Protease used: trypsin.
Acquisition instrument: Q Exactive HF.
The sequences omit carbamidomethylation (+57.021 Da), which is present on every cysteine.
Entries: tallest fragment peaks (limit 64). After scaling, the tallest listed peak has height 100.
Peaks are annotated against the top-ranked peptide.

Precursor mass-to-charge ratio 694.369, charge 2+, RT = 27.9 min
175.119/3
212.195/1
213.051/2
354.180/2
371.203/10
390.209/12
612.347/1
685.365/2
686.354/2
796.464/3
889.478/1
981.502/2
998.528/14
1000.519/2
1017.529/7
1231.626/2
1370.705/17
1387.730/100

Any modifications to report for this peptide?
Affirmative: propionylation on K6.

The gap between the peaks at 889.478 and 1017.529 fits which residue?
With a residue mass of 128.059, glutamine (Q) matches the gap of 128.051.

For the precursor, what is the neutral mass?
It comes to 1386.723 Da, via (m/z − 1.00728) × 2.

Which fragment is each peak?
[(175.119, "y_1"), (390.209, "y_3"), (889.478, "y_7"), (1017.529, "y_8"), (1231.626, "y_10"), (371.203, "b_3"), (612.347, "b_5"), (796.464, "b_6"), (998.528, "b_8"), (1000.519, "y_8-NH3"), (354.180, "b_3-NH3"), (981.502, "b_8-NH3"), (685.365, "p-H2O^2"), (1387.730, "p")]

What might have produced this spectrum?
{"RVDQLK[Propionyl]SDQSR": 0.90}